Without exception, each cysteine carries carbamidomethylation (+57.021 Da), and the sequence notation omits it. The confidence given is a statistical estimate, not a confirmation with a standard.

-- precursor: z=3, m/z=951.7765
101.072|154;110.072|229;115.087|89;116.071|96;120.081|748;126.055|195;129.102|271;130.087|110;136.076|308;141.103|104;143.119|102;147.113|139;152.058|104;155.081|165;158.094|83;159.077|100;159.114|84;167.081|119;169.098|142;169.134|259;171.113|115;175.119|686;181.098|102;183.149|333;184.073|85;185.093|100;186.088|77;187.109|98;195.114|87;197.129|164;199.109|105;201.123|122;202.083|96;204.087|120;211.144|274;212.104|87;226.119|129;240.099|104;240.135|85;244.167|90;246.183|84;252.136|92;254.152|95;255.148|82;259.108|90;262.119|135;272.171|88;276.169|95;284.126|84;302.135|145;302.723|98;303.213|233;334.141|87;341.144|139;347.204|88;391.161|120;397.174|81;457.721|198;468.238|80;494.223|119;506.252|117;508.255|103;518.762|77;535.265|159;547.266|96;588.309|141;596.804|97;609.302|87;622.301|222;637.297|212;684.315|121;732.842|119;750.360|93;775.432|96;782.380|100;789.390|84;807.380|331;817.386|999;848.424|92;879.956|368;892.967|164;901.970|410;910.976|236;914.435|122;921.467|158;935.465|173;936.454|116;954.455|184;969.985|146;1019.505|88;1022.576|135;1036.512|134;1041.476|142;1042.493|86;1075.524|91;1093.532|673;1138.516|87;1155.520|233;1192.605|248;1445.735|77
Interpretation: STYREPT[+79.9663]PPPSDGPVVGTCETLEKR
Confidence: almost certain, 99%
PTMs: phosphorylation on T7 | Elemental formula: C118H190N33O45PS | Theoretical neutral mass: 2852.3052 Da | Mass error: +0.9 ppm | Bond coverage: 12 of 24 | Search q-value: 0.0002 | From protein: GANP domain-containing protein (NCU06594, Q7S9S1) | Residues: 243-267 | Species: Neurospora crassa | Precursor neutral mass: 2852.308 Da | Order not shown by the fragments: S1-R4, P6-T7, P9-D12, G13-V15, E20-E23
Annotation:
  136.076 imm Y
  158.094 y1-NH3
  175.119 y1
  254.152 internal-GPV
  303.213 y2
  334.141 b3-H2O
  397.174 internal-PPSD
  457.721 b8-H3PO4++
  468.238 y7++
  494.223 internal-PPPSD
  506.252 b9-H3PO4++
  508.255 b4
  518.762 y8++
  547.266 y9++
  596.804 y10++
  609.302 a5
  637.297 b5
  684.315 b13-H3PO4++
  732.842 b14-H3PO4++
  775.432 y6
  782.380 b15-H3PO4++
  817.386 b7-H3PO4
  914.435 b8-H3PO4
  921.467 y17++
  935.465 y7
  969.985 y18++
  1036.512 y8
  1075.524 y9-H2O
  1093.532 y9
  1192.605 y10
  1445.735 y13

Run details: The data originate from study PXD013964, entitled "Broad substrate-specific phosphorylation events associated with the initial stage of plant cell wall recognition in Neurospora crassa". Organism(s): Neurospora crassa. The sample: strain: FGSC 2489; genotype: wild type; medium: Vogel's salts, pre-grown on 2% sucrose; treatment: glucomannodextrins; dose: 2 mM; time: 2 minute; extract: IMAC phosphopeptide enrichment. The proteins were cleaved with trypsin. Measurements were performed with Q Exactive as the instrument.